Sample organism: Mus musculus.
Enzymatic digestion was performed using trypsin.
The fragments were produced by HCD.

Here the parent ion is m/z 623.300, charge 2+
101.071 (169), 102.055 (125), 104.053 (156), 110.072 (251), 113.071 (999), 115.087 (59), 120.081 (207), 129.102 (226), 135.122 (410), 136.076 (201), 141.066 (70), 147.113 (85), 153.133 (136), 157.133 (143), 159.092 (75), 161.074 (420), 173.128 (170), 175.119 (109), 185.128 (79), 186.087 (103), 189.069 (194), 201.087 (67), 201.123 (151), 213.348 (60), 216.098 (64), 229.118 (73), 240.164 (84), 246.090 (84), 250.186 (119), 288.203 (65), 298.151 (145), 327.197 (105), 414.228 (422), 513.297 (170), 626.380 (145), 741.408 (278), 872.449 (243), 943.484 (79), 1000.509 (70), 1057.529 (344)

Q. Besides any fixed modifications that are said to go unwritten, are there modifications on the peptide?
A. Yes. On the peptide: a heavy SILAC label on K13.

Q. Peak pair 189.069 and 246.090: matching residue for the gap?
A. gap=57.021; residue=glycine (G); residue mass=57.021

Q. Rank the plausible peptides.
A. GMGGAMDLVSSSK(+6.02)
Posterior probability: 99%

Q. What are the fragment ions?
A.
153.13 y1
240.16 y2
327.20 y3
414.23 y4
513.30 y5
626.38 y6
741.41 y7
872.45 y8
943.48 y9
1000.51 y10
1057.53 y11
189.07 b2
246.09 b3
135.12 y1-H2O
161.07 a2
186.09 int GGA
201.12 int DL-CO
229.12 int DL
104.05 imm M

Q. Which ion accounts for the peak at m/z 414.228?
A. m/z: 414.228 | Ion: y4 | Description: the last 4 residues (SSSK), charge 1+

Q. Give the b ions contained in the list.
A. b2 and b3.

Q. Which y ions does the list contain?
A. y1, y2, y3, y4, y5, y6, y7, y8, y9, y10 and y11.

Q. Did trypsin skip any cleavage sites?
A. Count: 0.